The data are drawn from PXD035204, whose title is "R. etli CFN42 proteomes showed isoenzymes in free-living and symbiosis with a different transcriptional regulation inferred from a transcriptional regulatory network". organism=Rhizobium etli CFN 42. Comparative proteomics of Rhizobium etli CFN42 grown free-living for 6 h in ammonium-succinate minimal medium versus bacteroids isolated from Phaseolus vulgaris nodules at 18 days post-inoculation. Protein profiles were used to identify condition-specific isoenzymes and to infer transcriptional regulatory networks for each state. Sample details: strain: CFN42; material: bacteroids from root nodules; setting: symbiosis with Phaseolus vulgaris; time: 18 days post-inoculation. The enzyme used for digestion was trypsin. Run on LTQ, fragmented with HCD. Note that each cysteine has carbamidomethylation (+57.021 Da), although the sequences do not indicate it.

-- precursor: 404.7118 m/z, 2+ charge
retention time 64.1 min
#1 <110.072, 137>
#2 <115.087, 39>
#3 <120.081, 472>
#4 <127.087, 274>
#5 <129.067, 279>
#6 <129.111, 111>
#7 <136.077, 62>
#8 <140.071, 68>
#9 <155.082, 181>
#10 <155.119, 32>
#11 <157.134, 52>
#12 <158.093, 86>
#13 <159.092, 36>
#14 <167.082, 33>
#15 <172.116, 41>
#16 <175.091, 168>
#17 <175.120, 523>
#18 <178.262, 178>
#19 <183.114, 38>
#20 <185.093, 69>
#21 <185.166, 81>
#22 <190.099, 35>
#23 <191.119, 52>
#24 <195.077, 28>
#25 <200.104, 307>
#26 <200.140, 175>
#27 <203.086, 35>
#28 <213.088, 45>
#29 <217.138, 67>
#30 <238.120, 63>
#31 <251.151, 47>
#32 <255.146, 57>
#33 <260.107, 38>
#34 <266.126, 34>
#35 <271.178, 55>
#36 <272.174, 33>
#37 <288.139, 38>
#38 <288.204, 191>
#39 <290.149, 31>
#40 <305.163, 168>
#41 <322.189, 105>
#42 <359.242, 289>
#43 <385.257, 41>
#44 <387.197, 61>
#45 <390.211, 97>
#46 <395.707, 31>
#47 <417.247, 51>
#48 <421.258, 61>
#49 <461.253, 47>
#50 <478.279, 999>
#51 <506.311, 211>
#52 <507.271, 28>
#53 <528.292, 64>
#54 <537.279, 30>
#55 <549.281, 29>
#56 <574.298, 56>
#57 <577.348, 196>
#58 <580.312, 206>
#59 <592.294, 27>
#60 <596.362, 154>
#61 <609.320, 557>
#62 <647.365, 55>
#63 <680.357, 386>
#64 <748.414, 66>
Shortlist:
#1 GAAMGVFR | very high, 99%
Chemical formula: C35H57N11O9S; Precursor mass error: +3.6 ppm; Share of listed intensity explained: 52%; Bond coverage: 6 of 7; Protein's organism: Rhizobium etli
Annotation: 120.081 [Imm-F], 129.067 [b2], 158.093 [y1-17], 175.091 [internal-AM-28], 175.120 [y1], 200.104 [b3], 203.086 [internal-AM], 260.107 [internal-AMG], 288.139 [internal-MGV], 305.163 [y5^2+], 322.189 [y2], 395.707 [parent-18^2+], 421.258 [y3], 461.253 [y4-17], 478.279 [y4], 592.294 [y5-17], 609.320 [y5], 680.357 [y6]